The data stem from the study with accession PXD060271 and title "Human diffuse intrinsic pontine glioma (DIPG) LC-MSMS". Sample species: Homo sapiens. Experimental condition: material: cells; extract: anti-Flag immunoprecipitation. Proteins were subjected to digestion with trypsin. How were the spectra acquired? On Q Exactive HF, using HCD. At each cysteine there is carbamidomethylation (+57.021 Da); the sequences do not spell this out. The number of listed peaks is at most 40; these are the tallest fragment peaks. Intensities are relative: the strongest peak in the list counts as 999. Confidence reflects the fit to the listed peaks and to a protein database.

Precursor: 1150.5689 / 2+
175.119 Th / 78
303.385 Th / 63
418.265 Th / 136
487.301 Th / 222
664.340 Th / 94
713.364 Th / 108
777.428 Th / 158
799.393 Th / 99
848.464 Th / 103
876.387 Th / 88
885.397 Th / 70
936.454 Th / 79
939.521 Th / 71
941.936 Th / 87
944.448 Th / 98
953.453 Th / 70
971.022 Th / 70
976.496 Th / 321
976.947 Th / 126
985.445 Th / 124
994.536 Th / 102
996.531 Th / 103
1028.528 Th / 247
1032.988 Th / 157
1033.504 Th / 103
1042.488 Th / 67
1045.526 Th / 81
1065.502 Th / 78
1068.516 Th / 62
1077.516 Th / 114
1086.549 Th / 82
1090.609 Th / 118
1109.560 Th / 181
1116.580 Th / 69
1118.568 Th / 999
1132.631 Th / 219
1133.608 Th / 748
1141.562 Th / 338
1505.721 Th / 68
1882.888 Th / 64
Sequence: EDDRVAIHEAM(+15.99)EQQTISIAK
Probability: 0.90
Molecular formula: C95H158N28O36S
Theoretical neutral mass: 2299.1114 Da
Matched intensity: 49%
Backbone bonds with an ion: 9 of 19
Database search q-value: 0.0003
From protein: DNA replication licensing factor MCM5 (MCM5, P33992)
Location: 452-471
Annotation: y(4)+ (418.265), b(7)+ (799.393), b(15)-H2O++ (876.387), b(15)++ (885.397), b(8)+ (936.454), b(16)++ (941.936), y(17)++ (971.022), b(17)-NH3++ (976.947), b(17)++ (985.445), y(18)-CH4SO++ (996.531), y(18)++ (1028.528), b(18)-H2O++ (1032.988), b(9)+ (1065.502), b(19)-H2O++ (1068.516), b(19)++ (1077.516), p-CH4SO++ (1118.568), p-H2O++ (1141.562), b(16)+ (1882.888)